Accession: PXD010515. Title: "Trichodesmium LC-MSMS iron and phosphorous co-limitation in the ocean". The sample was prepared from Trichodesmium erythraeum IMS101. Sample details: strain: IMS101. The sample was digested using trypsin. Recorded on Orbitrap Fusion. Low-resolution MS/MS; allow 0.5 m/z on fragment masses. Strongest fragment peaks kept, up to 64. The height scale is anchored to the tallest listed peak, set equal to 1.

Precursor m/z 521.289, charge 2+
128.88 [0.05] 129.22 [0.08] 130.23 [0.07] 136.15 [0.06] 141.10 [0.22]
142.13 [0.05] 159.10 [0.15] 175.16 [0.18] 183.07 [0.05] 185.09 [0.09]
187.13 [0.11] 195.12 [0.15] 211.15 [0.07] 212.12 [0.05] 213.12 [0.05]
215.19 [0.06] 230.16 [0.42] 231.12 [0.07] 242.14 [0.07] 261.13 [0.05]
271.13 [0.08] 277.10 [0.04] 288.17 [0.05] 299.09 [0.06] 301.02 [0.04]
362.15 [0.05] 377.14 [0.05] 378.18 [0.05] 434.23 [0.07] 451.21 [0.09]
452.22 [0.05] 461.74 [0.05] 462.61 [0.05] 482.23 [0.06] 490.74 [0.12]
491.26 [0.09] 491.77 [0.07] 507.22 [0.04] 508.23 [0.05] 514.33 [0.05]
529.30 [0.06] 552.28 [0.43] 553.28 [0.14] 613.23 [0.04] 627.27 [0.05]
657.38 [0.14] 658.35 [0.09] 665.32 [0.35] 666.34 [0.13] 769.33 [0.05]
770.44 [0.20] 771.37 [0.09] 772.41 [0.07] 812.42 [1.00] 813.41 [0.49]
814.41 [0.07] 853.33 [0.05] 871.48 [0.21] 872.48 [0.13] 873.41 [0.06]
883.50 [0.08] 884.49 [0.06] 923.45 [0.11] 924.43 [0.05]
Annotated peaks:
175.16	y1+ +R
288.17	y2+ +I
451.21	y3+ +Y
552.28	y4+ +T
665.32	y5+ +I
812.42	y6+ +F
230.16	b2+ +TQ
377.14	b3+ +F
271.13	y2-NH3+
434.23	y3-NH3+
923.45	y7-NH3+
136.15	immonium Y
553.28	y4+ isotope
666.34	y5+ isotope
813.41	y6+ isotope
924.43	y7-NH3+ isotope
Top hit: TQFITYIR
Posterior probability: 99%
Elemental formula: C49H76N12O13; Calculated mass: 1040.5655 Da; Matched intensity: 50%; Backbone bonds with an ion: 6 of 7; Precursor neutral mass: 1040.563 Da; Residues whose order the peaks leave open: T1-Q2